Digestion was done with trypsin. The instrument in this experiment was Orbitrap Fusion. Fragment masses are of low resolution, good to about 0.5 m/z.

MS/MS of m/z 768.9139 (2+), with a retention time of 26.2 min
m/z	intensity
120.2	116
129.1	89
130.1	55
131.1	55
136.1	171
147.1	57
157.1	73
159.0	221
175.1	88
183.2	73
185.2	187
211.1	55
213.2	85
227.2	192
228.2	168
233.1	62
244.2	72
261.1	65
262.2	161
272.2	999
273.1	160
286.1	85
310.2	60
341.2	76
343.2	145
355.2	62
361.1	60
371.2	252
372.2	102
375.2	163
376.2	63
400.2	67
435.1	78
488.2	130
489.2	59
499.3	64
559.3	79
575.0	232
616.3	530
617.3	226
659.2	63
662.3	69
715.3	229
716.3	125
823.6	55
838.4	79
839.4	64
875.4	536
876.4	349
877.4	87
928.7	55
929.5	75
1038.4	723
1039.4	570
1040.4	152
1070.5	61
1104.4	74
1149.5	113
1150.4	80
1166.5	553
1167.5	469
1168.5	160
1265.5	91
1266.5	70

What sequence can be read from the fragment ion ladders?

Precursor: m/z 768.9139; charge: 2+; neutral mass: 1535.813 Da.

Series: y; read from: C-terminus; start: water plus a proton (19.018):
y1 175.1: +156.1 = R
y2 262.2: +87.1 = S
y3 375.2: +113.0 = L/I
y4 488.2: +113.0 = L/I
y5 559.3: +71.1 = A
y6 616.3: +57.0 = G
y7 715.3: +99.0 = V
y8 875.4: +160.1 = C(+57.02)
y9 1038.4: +163.0 = Y
y10 1166.5: +128.1 = K/Q
y11 1265.5: +99.0 = V
Last y ion to whole peptide (MH+): 271.3 = a gap that may be D + R (this step gives no order)

The b ions, taken from the N-terminus, build up from a proton (1.007):
b2 159.0: +158.0 = a gap that may be A + S, or G + T (this step gives no order)
b3 272.2: +113.2 = L/I
b4 371.2: +99.0 = V
b5 499.3: +128.1 = K/Q
b6 662.3: +163.0 = Y

What the steps support is (158.0 Da)LV(K/Q)YC(cam)VGALLSR; they leave the rest open. L stands for leucine or isoleucine, which have the same mass.

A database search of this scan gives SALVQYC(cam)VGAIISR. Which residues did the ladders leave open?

SA weighs 158.069, for the gap of 158.0.
Total: 1535.813 Da calculated, 1535.813 Da from the precursor.

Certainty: high
Fragment matches:
ion	m/z
a2	131.1
imm(Y)	136.1
y1-H2O	157.1
b2	159.0
y1	175.1
y2	262.2
b3	272.2
a4	343.2
b4	371.2
y3	375.2
y4	488.2
b5	499.3
y5	559.3
y6	616.3
y6 M+1	617.3
b6	662.3
y7	715.3
y7 M+1	716.3
y8	875.4
y8 M+1	876.4
y9	1038.4
y9 M+1	1039.4
y10-NH3	1149.5
y10-NH3 M+1	1150.4
y10	1166.5
y10 M+1	1167.5
y11	1265.5
y11 M+1	1266.5